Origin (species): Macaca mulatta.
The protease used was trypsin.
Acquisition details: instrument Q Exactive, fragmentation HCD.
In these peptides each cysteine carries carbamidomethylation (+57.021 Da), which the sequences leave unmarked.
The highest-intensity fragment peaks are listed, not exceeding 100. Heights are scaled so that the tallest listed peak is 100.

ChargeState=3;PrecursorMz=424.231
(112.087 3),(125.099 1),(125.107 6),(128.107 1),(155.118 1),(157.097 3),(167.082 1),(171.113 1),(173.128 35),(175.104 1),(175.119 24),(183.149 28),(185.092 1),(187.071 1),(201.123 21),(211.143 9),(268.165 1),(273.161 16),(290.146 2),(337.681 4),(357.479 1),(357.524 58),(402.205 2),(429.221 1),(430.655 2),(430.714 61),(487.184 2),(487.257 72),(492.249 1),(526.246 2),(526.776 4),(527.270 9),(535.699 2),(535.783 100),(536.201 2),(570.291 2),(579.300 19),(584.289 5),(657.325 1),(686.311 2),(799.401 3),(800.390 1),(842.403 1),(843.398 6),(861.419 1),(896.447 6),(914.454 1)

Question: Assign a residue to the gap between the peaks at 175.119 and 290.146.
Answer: Difference 115.027, in line with aspartate (D) (residue mass 115.027).

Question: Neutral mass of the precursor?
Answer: By the relation M = (m/z − 1.00728) × 3, M is 1269.671 Da.

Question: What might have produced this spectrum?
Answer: LSPLGEEVRDR, 99%

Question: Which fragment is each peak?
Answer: imm(R-NH3) at 112.087; int SP-CO at 157.097; int SP-H2O at 167.082; int LG at 171.113; a2+ at 173.128; y1+ at 175.119; int PL-CO at 183.149; int SP at 185.092; int GE at 187.071; b2+ at 201.123; int PL at 211.143; int PLG at 268.165; y4++ at 273.161; y2+ at 290.146; y5++ at 337.681; y9+++ at 357.524; y6++ at 402.205; y3-NH3+ at 429.221; y7++ at 430.714; y8++ at 487.257; y9-H2O++ at 526.776; y9-NH3++ at 527.270; y9++ at 535.783; y10-H2O++ at 570.291; y10++ at 579.300; y5-NH3+ at 657.325; y7-NH3+ at 843.398